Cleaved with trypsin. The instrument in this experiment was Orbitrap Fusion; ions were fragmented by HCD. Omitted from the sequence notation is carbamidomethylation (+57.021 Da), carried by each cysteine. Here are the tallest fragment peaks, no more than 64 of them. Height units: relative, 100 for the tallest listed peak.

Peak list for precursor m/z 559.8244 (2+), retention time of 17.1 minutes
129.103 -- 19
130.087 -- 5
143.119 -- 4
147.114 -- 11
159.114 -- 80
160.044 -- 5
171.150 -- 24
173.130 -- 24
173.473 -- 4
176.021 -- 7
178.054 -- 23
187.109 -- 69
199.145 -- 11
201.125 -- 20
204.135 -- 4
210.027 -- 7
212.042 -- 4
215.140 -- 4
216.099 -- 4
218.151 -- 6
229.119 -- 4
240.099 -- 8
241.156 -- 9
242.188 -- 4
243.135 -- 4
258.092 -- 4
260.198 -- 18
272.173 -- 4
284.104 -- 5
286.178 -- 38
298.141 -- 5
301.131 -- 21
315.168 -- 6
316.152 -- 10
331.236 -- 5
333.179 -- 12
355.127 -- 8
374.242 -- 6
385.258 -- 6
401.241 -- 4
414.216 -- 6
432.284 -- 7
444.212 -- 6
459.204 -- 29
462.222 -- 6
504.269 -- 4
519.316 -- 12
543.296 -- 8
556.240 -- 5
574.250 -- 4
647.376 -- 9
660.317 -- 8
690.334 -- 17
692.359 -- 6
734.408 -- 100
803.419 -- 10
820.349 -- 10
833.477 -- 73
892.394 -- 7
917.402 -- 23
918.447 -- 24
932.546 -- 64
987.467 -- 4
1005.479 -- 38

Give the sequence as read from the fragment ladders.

With a charge of 2+, the precursor at m/z 559.8244 amounts to 1117.634 Da as a neutral molecule.

y series, reading in from the C-terminus, initial value water plus a proton (19.018):
y1 147.114: +128.096 = K
y2 218.151: +71.037 = A
y3 331.236: +113.085 = L/I
y4 432.284: +101.048 = T
y5 519.316: +87.032 = S
y6 647.376: +128.060 = Q
y7 734.408: +87.032 = S
y8 833.477: +99.069 = V
y9 932.546: +99.069 = V
End of the y ladder to MH+: 186.10 = maybe W, or S + V; order not shown

With a proton (1.007) as the starting point, the b ladder from the N-terminus reads:
b2 187.109: +186.102 = maybe S + V; order not shown
b3 286.178: +99.069 = V

Together the steps give <186.102>VVSQSTLAK, with each open stretch written as its mass. L stands for leucine or isoleucine, which have the same mass.

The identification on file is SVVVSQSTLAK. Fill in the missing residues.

Gap 186.102 -> SV (186.100)
Calculated mass 1117.634 Da; observed 1117.634 Da.

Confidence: near certain, 99%
What each peak is:
147.114 → y1
218.151 → y2
331.236 → y3
432.284 → y4
519.316 → y5
647.376 → y6
734.408 → y7
833.477 → y8
932.546 → y9
187.109 → b2
286.178 → b3
129.103 → y1-H2O
130.087 → y1-NH3
201.125 → y2-NH3
159.114 → a2
171.150 → internal-VV-CO
199.145 → internal-VV
215.140 → internal-TL
216.099 → internal-SQ
315.168 → internal-VSQ